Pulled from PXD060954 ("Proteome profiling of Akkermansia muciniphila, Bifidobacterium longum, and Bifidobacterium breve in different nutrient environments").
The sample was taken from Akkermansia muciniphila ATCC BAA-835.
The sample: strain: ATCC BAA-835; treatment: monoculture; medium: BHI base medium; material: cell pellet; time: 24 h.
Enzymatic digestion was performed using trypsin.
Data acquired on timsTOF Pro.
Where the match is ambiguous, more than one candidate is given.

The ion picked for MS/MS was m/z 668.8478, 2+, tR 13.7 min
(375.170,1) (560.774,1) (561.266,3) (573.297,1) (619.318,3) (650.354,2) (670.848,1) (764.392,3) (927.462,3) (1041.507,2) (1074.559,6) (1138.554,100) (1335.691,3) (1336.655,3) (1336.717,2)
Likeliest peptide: VVPNYNLM(ox)GVSK (near certain)
Modified residues: oxidation on M8
Chemical formula: C59H97N15O18S
Error: -3.5 ppm
Explained intensity: 93%
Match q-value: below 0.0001
Protein match: Enoyl-[acyl-carrier-protein] reductase [NADH] (Amuc_1642, B2UM18)
Organism: Akkermansia muciniphila
Precursor neutral mass: 1335.681 Da
Residues the ladder does not order: L7-K12
Annotated peaks: 375.170 int. PNY, 560.774 y10-H2O^2, 561.266 y10-NH3^2, 573.297 b5, 619.318 y11^2, 650.354 y6, 764.392 y7, 927.462 y8, 1041.507 y9, 1074.559 y10-CH4SO, 1138.554 y10